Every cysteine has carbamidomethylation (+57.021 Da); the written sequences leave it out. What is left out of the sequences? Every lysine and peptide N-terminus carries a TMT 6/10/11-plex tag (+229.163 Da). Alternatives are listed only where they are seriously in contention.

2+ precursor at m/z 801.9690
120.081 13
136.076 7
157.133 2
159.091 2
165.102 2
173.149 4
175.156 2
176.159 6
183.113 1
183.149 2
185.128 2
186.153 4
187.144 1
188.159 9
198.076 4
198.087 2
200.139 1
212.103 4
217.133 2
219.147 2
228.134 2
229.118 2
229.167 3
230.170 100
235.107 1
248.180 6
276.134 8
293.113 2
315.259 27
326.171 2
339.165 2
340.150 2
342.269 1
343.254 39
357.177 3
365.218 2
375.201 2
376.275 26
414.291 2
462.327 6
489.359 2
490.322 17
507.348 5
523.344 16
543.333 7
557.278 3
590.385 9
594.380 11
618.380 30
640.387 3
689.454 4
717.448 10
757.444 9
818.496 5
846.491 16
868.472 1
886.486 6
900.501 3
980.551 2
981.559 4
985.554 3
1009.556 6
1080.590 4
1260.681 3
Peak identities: 230.17 [cleaved tag], 343.25 [b1], 618.38 [b3], 315.26 [a1], 376.28 [y1], 490.32 [b2], 846.49 [b5], 523.34 [y2], 120.08 [F immonium], 594.38 [y3], 717.45 [b4], 590.39 [a3], 757.44 [y4], 276.13 [internal-FQ], 136.08 [Y immonium], 1009.56 [b6], 462.33 [a2], 886.49 [y5], 818.50 [a5], 689.45 [a4], 1080.59 [b7], 981.56 [a6], 985.55 [y6], 1260.68 [y8], 357.18 [internal-QVE], 339.17 [internal-QVE-H2O], 375.20 [internal-FQV], 229.12 [internal-VE], 228.13 [internal-QV], 293.11 [internal-EY], 235.11 [internal-YA], 868.47 [y5-H2O], 200.14 [internal-QV-CO]
Candidate peptides: {"LFQVEYAFK": 0.99}
Formula: C73[13C]8H121N13[15N]2O18 | Explained intensity: 81% | Bonds covered: 8 of 8 | Measured neutral mass: 1601.923 Da | Residues the ladder does not order: none

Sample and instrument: Digestion protease: trypsin. MS/MS on Q Exactive, fragmentation by HCD.